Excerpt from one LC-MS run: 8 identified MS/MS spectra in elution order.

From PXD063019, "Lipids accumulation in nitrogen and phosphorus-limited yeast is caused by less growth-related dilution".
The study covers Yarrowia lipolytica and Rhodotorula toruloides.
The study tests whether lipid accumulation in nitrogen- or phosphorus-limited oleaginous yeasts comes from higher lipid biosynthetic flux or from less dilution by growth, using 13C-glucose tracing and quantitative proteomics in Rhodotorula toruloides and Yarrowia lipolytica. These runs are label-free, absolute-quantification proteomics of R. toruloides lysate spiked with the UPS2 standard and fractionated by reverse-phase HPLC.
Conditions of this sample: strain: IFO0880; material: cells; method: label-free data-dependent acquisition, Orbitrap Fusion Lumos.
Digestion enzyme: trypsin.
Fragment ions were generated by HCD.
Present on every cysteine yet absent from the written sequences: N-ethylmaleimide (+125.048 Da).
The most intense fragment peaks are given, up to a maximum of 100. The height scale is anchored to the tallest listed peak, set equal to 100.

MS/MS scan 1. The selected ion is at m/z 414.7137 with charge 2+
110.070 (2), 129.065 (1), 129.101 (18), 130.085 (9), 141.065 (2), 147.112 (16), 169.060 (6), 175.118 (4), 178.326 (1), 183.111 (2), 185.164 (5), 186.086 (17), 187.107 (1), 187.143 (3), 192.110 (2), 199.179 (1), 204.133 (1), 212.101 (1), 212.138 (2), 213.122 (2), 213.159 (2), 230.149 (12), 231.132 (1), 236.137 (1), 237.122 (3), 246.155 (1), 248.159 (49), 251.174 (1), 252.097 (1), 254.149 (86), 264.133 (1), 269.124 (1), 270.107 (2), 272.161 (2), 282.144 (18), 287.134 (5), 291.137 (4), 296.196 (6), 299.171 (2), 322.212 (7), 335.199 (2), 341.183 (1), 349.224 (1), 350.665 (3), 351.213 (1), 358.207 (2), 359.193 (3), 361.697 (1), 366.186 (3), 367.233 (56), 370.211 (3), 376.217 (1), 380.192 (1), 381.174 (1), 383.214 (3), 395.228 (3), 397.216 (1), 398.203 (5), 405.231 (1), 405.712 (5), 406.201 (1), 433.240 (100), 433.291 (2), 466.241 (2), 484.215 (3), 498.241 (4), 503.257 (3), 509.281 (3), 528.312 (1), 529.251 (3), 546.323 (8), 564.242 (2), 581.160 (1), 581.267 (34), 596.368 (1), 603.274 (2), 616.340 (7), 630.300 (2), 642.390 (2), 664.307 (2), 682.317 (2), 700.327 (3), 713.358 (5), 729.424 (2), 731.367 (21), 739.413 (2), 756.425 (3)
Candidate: PPRDDTK (95%)
Monoisotopic mass: 827.4137 Da
Neutral mass: 827.413 Da
Matched peaks:
mz,ion
147.11,y1+
248.16,y2+
731.37,y6+
366.19,y6++
351.21,b3+
466.24,b4+
581.27,b5+
291.14,b5++
682.32,b6+
129.10,y1-H2O+
130.09,y1-NH3+
230.15,y2-H2O+
231.13,y2-NH3+
713.36,y6-H2O+
564.24,b5-NH3+
664.31,b6-H2O+
405.71,precursor-H2O++
406.20,precursor-NH3++
484.22,PRDD internal

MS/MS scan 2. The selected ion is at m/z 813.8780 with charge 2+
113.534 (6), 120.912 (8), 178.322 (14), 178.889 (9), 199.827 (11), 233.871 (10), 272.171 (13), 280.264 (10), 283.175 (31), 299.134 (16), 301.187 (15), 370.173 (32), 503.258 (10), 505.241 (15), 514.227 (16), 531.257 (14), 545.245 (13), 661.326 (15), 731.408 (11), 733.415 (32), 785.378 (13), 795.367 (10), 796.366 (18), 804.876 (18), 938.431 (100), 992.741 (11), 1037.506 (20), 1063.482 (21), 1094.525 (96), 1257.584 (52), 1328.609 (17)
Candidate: PSNAYGVGGYGGSSTPR (90%)
Monoisotopic mass: 1625.7434 Da
Neutral mass: 1625.741 Da
Matched peaks:
mz,ion
272.17,y2+
661.33,y7+
938.43,y10+
1037.51,y11+
1094.53,y12+
1257.58,y13+
1328.61,y14+
299.13,b3+
370.17,b4+
804.88,precursor-H2O++

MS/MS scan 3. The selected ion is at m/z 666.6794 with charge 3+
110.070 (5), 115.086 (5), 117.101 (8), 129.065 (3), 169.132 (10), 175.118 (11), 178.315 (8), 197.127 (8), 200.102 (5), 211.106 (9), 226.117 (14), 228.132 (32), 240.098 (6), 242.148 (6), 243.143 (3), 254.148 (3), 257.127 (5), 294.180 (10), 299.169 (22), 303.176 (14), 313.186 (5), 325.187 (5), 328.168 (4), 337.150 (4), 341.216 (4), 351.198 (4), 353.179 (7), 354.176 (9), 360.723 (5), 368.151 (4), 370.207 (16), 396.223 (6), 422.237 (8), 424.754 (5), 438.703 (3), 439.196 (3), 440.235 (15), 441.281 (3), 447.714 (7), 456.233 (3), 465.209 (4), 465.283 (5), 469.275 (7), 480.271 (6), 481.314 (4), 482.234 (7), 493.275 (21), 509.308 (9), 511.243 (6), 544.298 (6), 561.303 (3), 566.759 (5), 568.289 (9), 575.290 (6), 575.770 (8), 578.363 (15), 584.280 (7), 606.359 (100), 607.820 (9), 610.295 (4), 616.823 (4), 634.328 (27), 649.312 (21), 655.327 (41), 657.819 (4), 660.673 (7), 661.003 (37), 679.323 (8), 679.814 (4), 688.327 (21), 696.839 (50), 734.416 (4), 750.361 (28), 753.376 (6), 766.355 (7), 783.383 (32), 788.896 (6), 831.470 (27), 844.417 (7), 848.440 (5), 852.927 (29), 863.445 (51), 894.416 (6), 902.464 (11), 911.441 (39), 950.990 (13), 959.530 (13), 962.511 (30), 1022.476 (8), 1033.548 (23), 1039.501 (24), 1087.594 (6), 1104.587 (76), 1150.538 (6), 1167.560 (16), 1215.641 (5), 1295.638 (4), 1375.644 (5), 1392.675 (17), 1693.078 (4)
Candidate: PPVGAALPQQQQQSQHQR (99%)
Monoisotopic mass: 1997.0191 Da
Neutral mass: 1997.016 Da
Matched peaks:
mz,ion
175.12,y1+
303.18,y2+
440.24,y3+
568.29,y4+
655.33,y5+
328.17,y5++
783.38,y6+
911.44,y7+
456.23,y7++
1039.50,y8+
1167.56,y9+
584.28,y9++
1295.64,y10+
1392.68,y11+
696.84,y11++
753.38,y12++
788.90,y13++
852.93,y15++
902.46,y16++
950.99,y17++
634.33,y17+++
294.18,b3+
351.20,b4+
422.24,b5+
493.28,b6+
606.36,b7+
831.47,b9+
959.53,b10+
1087.59,b11+
1215.64,b12+
848.44,b16++
766.36,y6-NH3+
894.42,y7-NH3+
447.71,y7-NH3++
1022.48,y8-NH3+
511.24,y8-H2O++
1150.54,y9-NH3+
575.77,y9-NH3++
1375.64,y11-NH3+
688.33,y11-NH3++
844.42,y15-NH3++
465.28,a6+
578.36,a7+
660.67,precursor-H2O+++
661.00,precursor-NH3+++
129.07,GA internal
169.13,PV-CO internal
197.13,PV internal
200.10,GAA internal
226.12,PQ internal
228.13,VGA internal
254.15,PVG internal
299.17,VGAA internal
313.19,GAAL internal
325.19,PVGA internal
354.18,PQQ internal
396.22,PVGAA internal
482.23,PQQQ internal
509.31,PVGAAL internal
610.30,PQQQQ internal
110.07,imm(H)

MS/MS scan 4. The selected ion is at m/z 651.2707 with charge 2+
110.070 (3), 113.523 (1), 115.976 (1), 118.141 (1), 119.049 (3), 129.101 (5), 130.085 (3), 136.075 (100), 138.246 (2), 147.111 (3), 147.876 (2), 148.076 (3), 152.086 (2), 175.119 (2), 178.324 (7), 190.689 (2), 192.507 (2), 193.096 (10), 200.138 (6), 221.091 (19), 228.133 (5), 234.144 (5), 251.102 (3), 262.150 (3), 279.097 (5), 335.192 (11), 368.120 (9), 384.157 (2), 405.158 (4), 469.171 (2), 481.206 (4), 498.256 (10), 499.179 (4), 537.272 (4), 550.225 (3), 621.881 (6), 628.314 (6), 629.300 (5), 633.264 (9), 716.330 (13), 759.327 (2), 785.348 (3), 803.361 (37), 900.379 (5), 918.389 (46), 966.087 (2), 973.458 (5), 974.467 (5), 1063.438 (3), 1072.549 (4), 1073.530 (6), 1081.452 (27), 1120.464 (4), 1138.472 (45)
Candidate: YGYDSSMYTSK (99%)
Monoisotopic mass: 1300.5282 Da
Neutral mass: 1300.527 Da
Matched peaks:
mz,ion
147.11,y1+
234.14,y2+
335.19,y3+
498.26,y4+
629.30,y5+
716.33,y6+
803.36,y7+
918.39,y8+
1081.45,y9+
1138.47,y10+
221.09,b2+
384.16,b3+
499.18,b4+
129.10,y1-H2O+
130.09,y1-NH3+
785.35,y7-H2O+
900.38,y8-H2O+
1063.44,y9-H2O+
1120.46,y10-H2O+
193.10,a2+
251.10,YD-CO internal
279.10,YD internal
136.08,imm(Y)

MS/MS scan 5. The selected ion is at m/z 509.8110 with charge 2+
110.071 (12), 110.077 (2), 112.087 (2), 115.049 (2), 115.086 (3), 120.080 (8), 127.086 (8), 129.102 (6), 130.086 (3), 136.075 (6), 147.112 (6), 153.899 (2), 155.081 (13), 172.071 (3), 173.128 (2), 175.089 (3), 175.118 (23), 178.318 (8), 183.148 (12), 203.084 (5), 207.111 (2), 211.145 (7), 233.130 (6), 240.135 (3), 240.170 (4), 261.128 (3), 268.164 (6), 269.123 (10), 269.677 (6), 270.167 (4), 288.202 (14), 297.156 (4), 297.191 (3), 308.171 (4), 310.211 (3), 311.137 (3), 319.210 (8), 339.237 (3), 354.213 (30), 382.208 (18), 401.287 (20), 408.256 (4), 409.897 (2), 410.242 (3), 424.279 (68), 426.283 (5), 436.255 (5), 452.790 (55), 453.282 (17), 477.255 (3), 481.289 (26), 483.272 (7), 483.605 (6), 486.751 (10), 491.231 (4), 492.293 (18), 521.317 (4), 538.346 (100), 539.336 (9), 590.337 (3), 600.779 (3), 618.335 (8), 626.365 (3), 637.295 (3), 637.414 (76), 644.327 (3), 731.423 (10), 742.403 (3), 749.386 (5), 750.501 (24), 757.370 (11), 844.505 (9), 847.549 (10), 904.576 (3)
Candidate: GGGPIVHIIR (99%)
Monoisotopic mass: 1017.6083 Da
Neutral mass: 1017.607 Da
Matched peaks:
mz,ion
175.12,y1+
288.20,y2+
401.29,y3+
538.35,y4+
637.41,y5+
319.21,y5++
750.50,y6+
847.55,y7+
424.28,y7++
904.58,y8+
452.79,y8++
115.05,b2+
172.07,b3+
269.12,b4+
382.21,b5+
618.34,b7+
731.42,b8+
844.51,b9+
521.32,y4-NH3+
354.21,a5+
590.34,a7+
127.09,GP-CO internal
155.08,GP internal
183.15,PI-CO internal
211.15,PI internal
268.16,GPI internal
310.21,PIV internal
110.07,imm(H)
112.09,imm(R-NH3)

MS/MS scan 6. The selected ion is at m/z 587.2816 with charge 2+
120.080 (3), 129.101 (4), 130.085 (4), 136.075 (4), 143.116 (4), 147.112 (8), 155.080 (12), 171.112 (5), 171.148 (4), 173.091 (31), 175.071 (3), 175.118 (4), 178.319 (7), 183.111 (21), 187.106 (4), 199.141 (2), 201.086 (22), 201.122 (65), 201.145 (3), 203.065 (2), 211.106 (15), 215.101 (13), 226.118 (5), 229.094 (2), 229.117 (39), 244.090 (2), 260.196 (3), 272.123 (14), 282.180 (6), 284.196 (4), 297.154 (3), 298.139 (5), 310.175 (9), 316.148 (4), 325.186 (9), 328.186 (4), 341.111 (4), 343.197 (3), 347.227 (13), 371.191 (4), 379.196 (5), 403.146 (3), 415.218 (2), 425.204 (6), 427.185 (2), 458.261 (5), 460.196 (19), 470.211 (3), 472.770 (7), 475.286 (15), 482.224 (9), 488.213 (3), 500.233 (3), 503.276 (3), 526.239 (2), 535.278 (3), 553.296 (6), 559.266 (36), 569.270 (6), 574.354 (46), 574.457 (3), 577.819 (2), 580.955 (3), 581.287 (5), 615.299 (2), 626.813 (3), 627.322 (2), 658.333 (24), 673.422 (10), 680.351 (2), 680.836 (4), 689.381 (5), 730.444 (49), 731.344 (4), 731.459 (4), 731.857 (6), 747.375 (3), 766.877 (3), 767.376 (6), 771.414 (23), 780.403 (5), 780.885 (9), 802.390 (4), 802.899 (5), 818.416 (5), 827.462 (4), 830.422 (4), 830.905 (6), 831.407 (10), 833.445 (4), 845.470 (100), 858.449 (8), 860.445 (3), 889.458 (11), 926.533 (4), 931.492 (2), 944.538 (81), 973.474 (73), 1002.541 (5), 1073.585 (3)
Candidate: AEN(+0.98)SLVVGCR (99%)
Monoisotopic mass: 1172.5496 Da
Neutral mass: 1172.549 Da
Matched peaks:
mz,ion
175.12,y1+
460.20,y3+
559.27,y4+
658.33,y5+
771.41,y6+
858.45,y7+
973.47,y8+
201.09,b2+
403.15,b4+
615.30,b6+
173.09,a2+
298.14,N(+0.98)SL-H2O internal
316.15,N(+0.98)SL internal
415.22,N(+0.98)SLV internal

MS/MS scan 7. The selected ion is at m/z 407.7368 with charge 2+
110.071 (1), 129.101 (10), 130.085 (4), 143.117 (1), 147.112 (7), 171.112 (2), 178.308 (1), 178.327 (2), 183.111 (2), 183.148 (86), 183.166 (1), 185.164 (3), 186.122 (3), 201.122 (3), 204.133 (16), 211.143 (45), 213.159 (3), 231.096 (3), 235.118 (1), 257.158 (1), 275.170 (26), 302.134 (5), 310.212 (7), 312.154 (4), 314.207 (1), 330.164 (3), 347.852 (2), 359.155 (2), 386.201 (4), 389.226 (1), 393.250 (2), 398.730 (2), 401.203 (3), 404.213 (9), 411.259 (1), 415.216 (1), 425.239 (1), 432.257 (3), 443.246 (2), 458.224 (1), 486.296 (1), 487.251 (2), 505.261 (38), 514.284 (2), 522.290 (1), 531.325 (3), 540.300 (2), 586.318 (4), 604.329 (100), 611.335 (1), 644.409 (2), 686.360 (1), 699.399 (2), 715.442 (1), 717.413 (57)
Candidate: PLVTEAGK (99%)
Monoisotopic mass: 813.4596 Da
Neutral mass: 813.459 Da
Matched peaks:
mz,ion
147.11,y1+
204.13,y2+
275.17,y3+
404.21,y4+
505.26,y5+
604.33,y6+
717.41,y7+
211.14,b2+
310.21,b3+
411.26,b4+
540.30,b5+
611.34,b6+
129.10,y1-H2O+
130.09,y1-NH3+
186.12,y2-H2O+
257.16,y3-H2O+
386.20,y4-H2O+
487.25,y5-H2O+
586.32,y6-H2O+
699.40,y7-H2O+
393.25,b4-H2O+
522.29,b5-H2O+
183.15,a2+
398.73,precursor-H2O++
183.11,VT-H2O internal
185.16,LV-CO internal
201.12,VT internal
213.16,LV internal
231.10,TE internal
302.13,TEA internal
312.15,VTE-H2O internal
314.21,LVT internal
330.16,VTE internal
359.16,TEAG internal
401.20,VTEA internal
443.25,LVTE internal

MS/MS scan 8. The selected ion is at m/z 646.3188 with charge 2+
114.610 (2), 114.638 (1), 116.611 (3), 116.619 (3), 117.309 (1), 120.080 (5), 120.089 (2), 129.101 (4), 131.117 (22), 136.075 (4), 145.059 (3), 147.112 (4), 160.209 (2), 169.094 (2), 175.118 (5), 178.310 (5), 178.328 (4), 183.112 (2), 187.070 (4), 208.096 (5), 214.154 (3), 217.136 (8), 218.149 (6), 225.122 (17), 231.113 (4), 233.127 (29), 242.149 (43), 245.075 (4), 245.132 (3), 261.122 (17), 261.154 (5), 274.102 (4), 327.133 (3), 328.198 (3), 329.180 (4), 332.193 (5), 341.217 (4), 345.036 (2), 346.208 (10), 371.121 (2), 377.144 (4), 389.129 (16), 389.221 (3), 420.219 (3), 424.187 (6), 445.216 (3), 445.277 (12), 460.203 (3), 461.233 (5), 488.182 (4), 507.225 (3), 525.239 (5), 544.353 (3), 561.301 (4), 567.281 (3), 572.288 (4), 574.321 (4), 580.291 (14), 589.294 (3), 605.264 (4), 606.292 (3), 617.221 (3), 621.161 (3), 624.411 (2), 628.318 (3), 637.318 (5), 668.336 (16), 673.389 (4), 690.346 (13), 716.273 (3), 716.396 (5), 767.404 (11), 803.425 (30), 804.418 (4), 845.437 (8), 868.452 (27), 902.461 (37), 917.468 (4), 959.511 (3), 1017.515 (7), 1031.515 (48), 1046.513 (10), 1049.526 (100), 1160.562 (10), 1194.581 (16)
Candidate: PYYTVTFGTSR (99%)
Monoisotopic mass: 1290.6245 Da
Neutral mass: 1290.623 Da
Matched peaks:
mz,ion
175.12,y1+
420.22,y4+
567.28,y5+
668.34,y6+
767.40,y7+
868.45,y8+
1031.52,y9+
1194.58,y10+
261.12,b2+
424.19,b3+
525.24,b4+
507.23,b4-H2O+
606.29,b5-H2O+
233.13,a2+
637.32,precursor-H2O++
120.08,imm(F)
136.08,imm(Y)